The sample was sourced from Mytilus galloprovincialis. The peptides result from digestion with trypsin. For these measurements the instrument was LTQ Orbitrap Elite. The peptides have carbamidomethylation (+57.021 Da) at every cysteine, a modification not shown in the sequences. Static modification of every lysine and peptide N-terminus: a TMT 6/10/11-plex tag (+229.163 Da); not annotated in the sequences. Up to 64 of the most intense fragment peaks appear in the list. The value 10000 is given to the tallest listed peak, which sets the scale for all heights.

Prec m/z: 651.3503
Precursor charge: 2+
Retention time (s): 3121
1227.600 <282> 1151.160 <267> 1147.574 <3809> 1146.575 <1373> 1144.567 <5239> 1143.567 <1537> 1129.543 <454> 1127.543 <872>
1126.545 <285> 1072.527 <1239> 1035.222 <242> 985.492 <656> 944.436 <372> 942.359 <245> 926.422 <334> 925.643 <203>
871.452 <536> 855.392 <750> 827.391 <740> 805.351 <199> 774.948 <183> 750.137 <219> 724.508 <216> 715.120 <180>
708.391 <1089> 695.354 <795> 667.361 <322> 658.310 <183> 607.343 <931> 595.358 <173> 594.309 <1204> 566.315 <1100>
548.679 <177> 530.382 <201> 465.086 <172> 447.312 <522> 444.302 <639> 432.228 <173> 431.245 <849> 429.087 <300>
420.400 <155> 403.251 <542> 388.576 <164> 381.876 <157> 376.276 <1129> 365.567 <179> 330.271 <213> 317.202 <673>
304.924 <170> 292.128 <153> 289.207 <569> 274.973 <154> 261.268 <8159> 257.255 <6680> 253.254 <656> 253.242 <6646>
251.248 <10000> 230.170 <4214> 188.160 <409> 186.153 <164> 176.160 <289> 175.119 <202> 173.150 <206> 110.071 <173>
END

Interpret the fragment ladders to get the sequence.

The uncharged mass of the precursor at m/z 651.3503 (2+) is 1300.686 Da.

From the C-terminus, the y series, with water plus one proton (19.018) as its origin:
y1 376.276: +357.258 = K(+229.16)
y2 447.312: +71.036 = A
y3 607.343: +160.031 = C(+57.02)
y4 708.391: +101.048 = T
y5 871.452: +163.061 = Y
y6 985.492: +114.040 = N
How far from the last y ion to MH+? 316.20 = S with the terminal +229.16

Series: b; read from: N-terminus; start: a proton (1.007):
b1 317.202: +316.195 = S with the terminal +229.16
b2 431.245: +114.043 = N
b3 594.309: +163.064 = Y
b4 695.354: +101.045 = T
b5 855.392: +160.038 = C(+57.02)
b6 926.422: +71.030 = A
From the last b ion up to MH+ less water: 357.26 = K(+229.16)

It matches SNYTCAK, which is 1300.685 Da by calculation.

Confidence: 99%
Fragment matches: 230.170 (whole tag), 289.207 (a1), 317.202 (b1), 376.276 (y1), 403.251 (a2), 431.245 (b2), 447.312 (y2), 566.315 (a3), 594.309 (b3), 607.343 (y3), 667.361 (a4), 695.354 (b4), 708.391 (y4), 827.391 (a5), 855.392 (b5), 871.452 (y5), 926.422 (b6), 985.492 (y6)